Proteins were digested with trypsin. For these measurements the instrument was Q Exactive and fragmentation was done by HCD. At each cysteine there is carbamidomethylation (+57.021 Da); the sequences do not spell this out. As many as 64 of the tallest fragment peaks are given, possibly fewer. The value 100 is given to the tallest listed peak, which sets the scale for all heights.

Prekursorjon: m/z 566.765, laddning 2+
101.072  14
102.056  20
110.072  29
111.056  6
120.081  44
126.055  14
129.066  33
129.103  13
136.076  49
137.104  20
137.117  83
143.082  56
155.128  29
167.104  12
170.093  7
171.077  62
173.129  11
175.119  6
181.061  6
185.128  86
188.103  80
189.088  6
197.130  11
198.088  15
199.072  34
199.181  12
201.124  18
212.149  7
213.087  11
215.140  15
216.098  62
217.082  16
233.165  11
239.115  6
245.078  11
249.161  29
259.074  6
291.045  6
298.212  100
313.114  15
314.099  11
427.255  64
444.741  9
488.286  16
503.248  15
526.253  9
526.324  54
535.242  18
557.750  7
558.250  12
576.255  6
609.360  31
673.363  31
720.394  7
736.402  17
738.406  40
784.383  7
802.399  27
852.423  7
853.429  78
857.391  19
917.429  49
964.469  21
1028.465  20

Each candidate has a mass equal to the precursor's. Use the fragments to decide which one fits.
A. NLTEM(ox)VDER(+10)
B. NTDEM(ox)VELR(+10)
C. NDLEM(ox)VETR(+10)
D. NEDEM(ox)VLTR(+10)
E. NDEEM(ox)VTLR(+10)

(B)
How many b and y ions match? 1 for A, 8 for B, 1 for C, 1 for D and 2 for E.

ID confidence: 99%
Fragment annotation:
- y2, 298.212
- y1, 185.128
- a2, 188.103
- y7-CH4SO, 853.429
- y3, 427.255
- b2, 216.098
- y4, 526.324
- y7, 917.429
- y6-CH4SO, 738.406
- b2-NH3, 199.072
- y5, 673.363
- y5-CH4SO, 609.360
- y6, 802.399
- imm E, 102.056
- b3-H2O, 313.114
- b2-H2O, 198.088
- precursor-NH3^2, 558.250
- b3-NH3, 314.099